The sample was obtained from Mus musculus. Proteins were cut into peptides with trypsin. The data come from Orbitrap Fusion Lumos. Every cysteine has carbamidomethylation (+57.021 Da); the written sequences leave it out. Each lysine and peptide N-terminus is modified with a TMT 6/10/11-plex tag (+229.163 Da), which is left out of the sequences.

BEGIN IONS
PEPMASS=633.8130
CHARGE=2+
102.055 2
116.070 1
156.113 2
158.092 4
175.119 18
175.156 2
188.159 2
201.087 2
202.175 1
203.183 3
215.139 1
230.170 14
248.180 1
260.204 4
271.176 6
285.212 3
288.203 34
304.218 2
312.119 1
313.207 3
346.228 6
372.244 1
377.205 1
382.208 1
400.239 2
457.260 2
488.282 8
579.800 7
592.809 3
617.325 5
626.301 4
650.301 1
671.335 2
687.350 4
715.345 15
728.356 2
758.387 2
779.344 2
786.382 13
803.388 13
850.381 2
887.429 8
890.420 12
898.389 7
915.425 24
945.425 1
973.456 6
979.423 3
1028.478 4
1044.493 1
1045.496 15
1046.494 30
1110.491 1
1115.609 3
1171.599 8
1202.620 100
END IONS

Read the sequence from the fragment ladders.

The 2+ precursor at m/z 633.8130 corresponds to a neutral mass of 1265.611 Da.

Starting from water plus a proton (19.018), the y series reads from the C-terminus:
y1 175.119: +156.101 = R
y2 288.203: +113.084 = L/I
y4 488.282: +200.079 = a gap consistent with A + E
y5 617.325: +129.043 = E
y ion 803.388: +186.063 = a gap consistent with W, or A + D, or E + G
y ion 890.420: +87.032 = S
Mass difference, last y ion to MH+: 376.20 = M(+15.99) with the terminal +229.16

b-ion series, N-terminus onward, starting at 1.007 (a proton):
b1 377.205: +376.198 = M(+15.99) with the terminal +229.16
b ion 650.301: +273.096 = a gap consistent with C(+57.02) + L/I, or S + W
b ion 779.344: +129.043 = E
b ion 850.381: +71.037 = A
b ion 979.423: +129.042 = E
From the final b ion to the full peptide (MH+, water subtracted): 269.19 = a gap consistent with L/I + R

Reading, N- to C-terminus: M[+15.9949]S[186.063 Da]EAELR (unresolved stretches are given as masses). Mass does not tell L from I, so L stands for either.

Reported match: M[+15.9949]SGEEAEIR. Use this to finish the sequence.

GE accounts for the 186.063 gap (calc. 186.064).
The peptide's calculated mass is 1265.612 Da.

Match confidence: 0.99
Fragment assignments: 175.119 -> y1 +R, 288.203 -> y2 +I, 488.282 -> y4 +AE, 617.325 -> y5 +E, 803.388 -> y7 +GE, 890.420 -> y8 +S, 377.205 -> b1 +M[+15.9949], 650.301 -> b4 +SGE, 779.344 -> b5 +E, 850.381 -> b6 +A, 979.423 -> b7 +E, 158.092 -> y1-NH3, 271.176 -> y2-NH3, 728.356 -> y6-H2O, 400.239 -> b2-CH4SO, 457.260 -> b3-CH4SO, 715.345 -> b5-CH4SO, 786.382 -> b6-CH4SO, 915.425 -> b7-CH4SO, 102.055 -> immonium E, 230.170 -> whole tag